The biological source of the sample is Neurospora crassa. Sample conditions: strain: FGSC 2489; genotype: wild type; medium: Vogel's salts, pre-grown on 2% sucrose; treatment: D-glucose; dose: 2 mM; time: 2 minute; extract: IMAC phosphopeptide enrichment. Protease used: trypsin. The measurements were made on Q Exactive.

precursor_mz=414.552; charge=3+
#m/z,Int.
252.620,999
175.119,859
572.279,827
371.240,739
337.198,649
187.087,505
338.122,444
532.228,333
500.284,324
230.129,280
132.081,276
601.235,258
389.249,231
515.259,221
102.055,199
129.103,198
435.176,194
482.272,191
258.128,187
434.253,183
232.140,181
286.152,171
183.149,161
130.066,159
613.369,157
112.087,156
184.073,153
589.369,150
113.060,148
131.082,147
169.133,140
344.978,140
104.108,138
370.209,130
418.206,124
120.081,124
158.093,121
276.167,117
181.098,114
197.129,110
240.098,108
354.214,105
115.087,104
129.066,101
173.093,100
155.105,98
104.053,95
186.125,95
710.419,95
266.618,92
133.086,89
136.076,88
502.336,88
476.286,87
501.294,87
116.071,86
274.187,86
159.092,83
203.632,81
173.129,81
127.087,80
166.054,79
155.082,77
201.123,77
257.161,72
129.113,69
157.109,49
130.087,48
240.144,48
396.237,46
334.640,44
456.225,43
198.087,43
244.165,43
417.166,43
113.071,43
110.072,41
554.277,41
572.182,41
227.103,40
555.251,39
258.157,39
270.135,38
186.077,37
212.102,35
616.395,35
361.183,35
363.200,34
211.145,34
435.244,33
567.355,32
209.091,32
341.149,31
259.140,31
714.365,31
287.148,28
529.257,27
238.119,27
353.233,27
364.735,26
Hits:
1. RT(ph)PPPIEPVR, 99%
Elemental formula: C52H89N16O17P; Calculated mass: 1240.6329 Da; Explained intensity: 37%; Backbone bonds with an ion: 8 of 9
Identified fragments: Imm-E at 102.055, Imm-R-NH3 at 112.087, a1 at 129.113, y1-H2O at 157.109, y1-NH3 at 158.093, y1 at 175.119, y3++ at 186.125, b2-H3PO4 at 240.144, y2-NH3 at 257.161, b4++ at 266.618, y2 at 274.187, b3-H3PO4 at 337.198, b2 at 338.122, y3-NH3 at 354.214, y3 at 371.240, b3-H2O at 417.166, b4-H3PO4 at 434.253, b3 at 435.176, y4-H2O at 482.272, y4 at 500.284, b4 at 532.228, y5 at 613.369, y6 at 710.419